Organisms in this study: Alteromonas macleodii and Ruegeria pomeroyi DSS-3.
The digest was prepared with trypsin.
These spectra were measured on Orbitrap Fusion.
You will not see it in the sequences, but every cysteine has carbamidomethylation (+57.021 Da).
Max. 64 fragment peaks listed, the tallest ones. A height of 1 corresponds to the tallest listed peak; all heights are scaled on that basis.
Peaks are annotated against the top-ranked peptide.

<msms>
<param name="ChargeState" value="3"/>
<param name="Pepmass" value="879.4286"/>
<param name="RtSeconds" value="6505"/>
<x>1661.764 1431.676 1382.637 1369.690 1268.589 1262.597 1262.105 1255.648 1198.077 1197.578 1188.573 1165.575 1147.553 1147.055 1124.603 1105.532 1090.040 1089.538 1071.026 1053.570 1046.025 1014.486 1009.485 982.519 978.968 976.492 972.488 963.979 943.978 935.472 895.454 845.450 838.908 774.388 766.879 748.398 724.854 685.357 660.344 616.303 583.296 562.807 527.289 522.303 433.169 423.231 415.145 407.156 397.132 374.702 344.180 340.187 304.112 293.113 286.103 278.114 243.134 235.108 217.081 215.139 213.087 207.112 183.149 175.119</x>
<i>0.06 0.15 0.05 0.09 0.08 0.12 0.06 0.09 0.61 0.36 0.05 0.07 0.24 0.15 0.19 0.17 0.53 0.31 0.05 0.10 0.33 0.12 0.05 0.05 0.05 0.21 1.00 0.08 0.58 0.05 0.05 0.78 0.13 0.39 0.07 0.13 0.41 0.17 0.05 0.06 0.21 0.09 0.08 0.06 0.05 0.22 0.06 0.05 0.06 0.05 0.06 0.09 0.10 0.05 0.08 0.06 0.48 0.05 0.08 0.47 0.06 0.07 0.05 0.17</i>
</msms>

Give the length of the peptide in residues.
The peptide is 23 residues long.

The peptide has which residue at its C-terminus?
R = arginine.

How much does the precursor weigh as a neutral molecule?
A neutral mass of 2635.264 Da follows from (m/z − 1.00728) × 3.

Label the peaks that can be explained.
972.488  y17 2+
1198.077  y21 2+ M+1
943.978  y16 2+
1090.040  y19 2+ M+1
243.134  b2
215.139  a2
724.854  y12 2+
774.388  y13 2+
1197.578  y21 2+
1046.025  y18 2+
1089.538  y19 2+
1147.553  y20 2+ M+1
583.296  y9 2+
175.119  y1
1147.055  y20 2+
1431.676  y12-NH3
838.908  y14 2+
1262.597  y10-H2O
304.112  internal TDS
340.187  internal PLE
217.081  internal TD
963.979  y17-NH3 2+
286.103  internal TDS-H2O
1165.575  y9
207.112  internal SF-CO
1262.105  y22 2+
344.180  b3
1009.485  y8
895.454  y15 2+
407.156  internal DSFG
235.108  internal SF
935.472  y16-NH3 2+
1188.573  b11
660.344  y6

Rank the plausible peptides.
IETDSFGPLEVPADRYWGAQTQR
ID confidence: 0.99
Another precursor seems to contribute: SAEQLRPSLAAMNYEMPPELYAR (3+, m/z 879.76): y4 522.303, b6 685.357, y6 748.398, y7 845.450, y8 976.492, b10 1053.570, y9 1105.532, b11 1124.603, b12 1255.648, y10 1268.589, b13 1369.690, y11 1382.637